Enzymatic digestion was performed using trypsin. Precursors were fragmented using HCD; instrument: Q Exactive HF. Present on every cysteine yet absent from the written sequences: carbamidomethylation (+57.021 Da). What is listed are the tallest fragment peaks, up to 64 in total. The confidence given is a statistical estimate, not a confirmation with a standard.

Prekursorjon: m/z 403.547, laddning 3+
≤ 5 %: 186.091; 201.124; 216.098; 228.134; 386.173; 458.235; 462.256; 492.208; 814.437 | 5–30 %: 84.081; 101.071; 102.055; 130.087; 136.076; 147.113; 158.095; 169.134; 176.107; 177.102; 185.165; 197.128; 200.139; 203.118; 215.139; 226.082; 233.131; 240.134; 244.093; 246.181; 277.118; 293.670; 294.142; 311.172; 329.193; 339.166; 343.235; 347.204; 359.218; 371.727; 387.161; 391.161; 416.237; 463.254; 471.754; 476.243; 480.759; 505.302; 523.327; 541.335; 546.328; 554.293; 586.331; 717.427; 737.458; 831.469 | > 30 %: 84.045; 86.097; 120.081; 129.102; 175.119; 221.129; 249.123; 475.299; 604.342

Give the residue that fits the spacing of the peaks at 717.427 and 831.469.
That is a gap of 114.042, so it matches asparagine (N) (residue mass 114.043).

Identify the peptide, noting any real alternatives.
TFENLEATRK (confident, 99%)

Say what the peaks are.
84.045  imm E-H2O
84.081  imm K-NH3
86.097  imm L/I
102.055  imm E
120.081  imm F
129.102  y1-H2O
130.087  y1-NH3
147.113  y1
200.139  NL-CO internal
216.098  EN-CO internal
221.129  a2
226.082  EN-H2O internal
228.134  NL internal
244.093  EN internal
249.123  b2
277.118  FE internal
293.670  y5-H2O++
329.193  ATR internal
359.218  y6++
391.161  FEN internal
416.237  y7++
458.235  EATR internal
471.754  y8-H2O++
475.299  y4
480.759  y8++
492.208  b4
554.293  y9++
586.331  y5-H2O
604.342  y5
717.427  y6
814.437  y7-NH3
831.469  y7

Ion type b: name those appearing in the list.
b2 and b4.